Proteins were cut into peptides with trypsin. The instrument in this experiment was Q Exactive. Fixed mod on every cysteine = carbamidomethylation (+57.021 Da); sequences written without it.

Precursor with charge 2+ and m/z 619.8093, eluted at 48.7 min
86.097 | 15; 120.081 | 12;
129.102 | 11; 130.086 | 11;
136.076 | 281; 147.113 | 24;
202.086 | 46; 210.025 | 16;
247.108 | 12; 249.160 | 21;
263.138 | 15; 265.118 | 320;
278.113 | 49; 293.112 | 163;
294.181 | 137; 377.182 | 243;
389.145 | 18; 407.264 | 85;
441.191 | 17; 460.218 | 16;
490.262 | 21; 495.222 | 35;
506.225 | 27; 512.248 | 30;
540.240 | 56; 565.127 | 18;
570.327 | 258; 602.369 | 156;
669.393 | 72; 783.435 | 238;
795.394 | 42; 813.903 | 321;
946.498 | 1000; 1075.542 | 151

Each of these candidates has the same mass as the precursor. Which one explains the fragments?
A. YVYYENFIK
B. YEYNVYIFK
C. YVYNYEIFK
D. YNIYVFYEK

Select B (YEYNVYIFK). Matched fragment ions of the b and y series: 4 for A, 9 for B, 6 for C and 3 for D.

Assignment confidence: 99%
Labelled peaks: y7 946.498, a2 265.118, imm Y 136.076, y4 570.327, internal YNV 377.182, y6 783.435, b2 293.112, y8 1075.542, y2 294.181, y3 407.264, y5 669.393, internal YNVY 540.240, internal YN 278.113, internal EYNV 506.225, y1 147.113, internal NVYI 490.262, imm L/I 86.097, internal VY 263.138, imm F 120.081, y1-NH3 130.086, y1-H2O 129.102